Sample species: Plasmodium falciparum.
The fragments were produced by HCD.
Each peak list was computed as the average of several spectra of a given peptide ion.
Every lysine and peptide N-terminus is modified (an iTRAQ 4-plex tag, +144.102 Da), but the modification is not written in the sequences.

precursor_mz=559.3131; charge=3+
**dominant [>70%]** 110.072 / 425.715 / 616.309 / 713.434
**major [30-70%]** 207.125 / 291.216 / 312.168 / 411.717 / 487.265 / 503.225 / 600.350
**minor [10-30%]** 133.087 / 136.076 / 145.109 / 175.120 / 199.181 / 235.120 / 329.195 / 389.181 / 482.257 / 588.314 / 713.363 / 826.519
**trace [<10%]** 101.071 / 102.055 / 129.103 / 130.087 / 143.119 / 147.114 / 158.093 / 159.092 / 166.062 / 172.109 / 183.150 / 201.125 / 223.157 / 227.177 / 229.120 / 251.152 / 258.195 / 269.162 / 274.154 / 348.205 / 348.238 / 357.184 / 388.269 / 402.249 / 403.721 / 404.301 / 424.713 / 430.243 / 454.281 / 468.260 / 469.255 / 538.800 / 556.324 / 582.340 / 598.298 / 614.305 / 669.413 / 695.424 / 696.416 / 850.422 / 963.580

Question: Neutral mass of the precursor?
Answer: Computed: 1674.917 Da. Method: (m/z − 1.00728) × 3.

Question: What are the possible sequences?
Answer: EDNIPHIIIGTPGR
Est. probability: 0.99

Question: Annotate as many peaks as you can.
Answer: b4 616.309, b6++ 425.715, immonium H 110.072, y7 713.434, b3 503.225, y6 600.350, y5 487.265, y3-NH3 312.168, internal PH-CO 207.125, y8 826.519, b5 713.363, internal PH 235.120, a4 588.314, y1 175.120, intact tag 145.109, b7++ 482.257, y3 329.195, internal II-CO 199.181, b2 389.181, b6 850.422, internal II 227.177, y5-H2O 469.255, immonium E 102.055, b8++ 538.800, y9 963.580, y1-NH3 158.093, internal HI-CO 223.157, b4-H2O 598.298, y4 430.243, internal HI 251.152, internal IPH 348.205, y7-H2O 695.424, b1 274.154, y6-H2O 582.340

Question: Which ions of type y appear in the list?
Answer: y1, y3, y4, y5, y6, y7, y8 and y9.

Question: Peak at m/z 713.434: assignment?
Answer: mz=713.434; ion=y7; description=the last 7 residues (IIGTPGR), charge 1+

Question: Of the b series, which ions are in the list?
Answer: b1, b2, b3, b4, b5, b6, b7 and b8.